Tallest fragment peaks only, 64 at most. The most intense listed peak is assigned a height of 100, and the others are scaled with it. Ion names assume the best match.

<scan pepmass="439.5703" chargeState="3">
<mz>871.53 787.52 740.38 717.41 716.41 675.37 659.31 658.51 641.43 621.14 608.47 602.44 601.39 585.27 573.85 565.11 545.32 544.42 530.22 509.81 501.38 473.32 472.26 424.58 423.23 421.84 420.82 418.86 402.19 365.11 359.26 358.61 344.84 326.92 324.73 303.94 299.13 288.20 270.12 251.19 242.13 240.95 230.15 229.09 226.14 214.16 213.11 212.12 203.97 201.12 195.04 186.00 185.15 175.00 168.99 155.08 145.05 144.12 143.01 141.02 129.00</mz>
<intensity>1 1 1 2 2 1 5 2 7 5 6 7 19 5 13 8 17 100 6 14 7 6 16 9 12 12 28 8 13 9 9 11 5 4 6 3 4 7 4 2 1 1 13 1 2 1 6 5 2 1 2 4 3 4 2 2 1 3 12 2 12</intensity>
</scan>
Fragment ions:
544.42	y_4 or b_5
601.39	y_5 or b_6
358.61	y_6 2+ or b_7 2+
288.20	y_2
185.15	b_2
Leading candidate: ALPVYGDGQQIR 50%
Measured neutral mass: 1315.689 Da

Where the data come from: Proteins were subjected to digestion with trypsin. The instrument in this experiment was LTQ Orbitrap Velos. Fragment tolerance: 0.5 m/z.